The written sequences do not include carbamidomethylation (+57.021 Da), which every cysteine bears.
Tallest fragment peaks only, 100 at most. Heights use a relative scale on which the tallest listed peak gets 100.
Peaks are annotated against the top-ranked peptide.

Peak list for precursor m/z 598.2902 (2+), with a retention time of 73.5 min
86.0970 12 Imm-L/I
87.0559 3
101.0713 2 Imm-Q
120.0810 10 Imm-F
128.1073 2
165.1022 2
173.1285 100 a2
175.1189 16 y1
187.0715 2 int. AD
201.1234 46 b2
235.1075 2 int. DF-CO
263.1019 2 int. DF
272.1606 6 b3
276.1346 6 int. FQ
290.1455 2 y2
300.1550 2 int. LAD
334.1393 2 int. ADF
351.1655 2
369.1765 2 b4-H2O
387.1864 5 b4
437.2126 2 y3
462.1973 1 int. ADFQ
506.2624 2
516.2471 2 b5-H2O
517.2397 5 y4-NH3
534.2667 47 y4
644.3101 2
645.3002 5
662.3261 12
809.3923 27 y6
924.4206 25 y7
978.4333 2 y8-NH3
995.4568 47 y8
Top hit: SLADFQPFDR
Assignment confidence: very high, 99%
Modified residues: none
Formula: C54H78N14O17
Mass error: -0.9 ppm
Bond coverage: 7 of 9
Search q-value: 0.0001

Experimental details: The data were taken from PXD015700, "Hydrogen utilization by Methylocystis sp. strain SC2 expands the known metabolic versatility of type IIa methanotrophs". Source species: Methylocystis hydrogenophila. The sample: strain: SC2; material: cells. Digestion of the proteins employed trypsin. Data were collected on Q Exactive.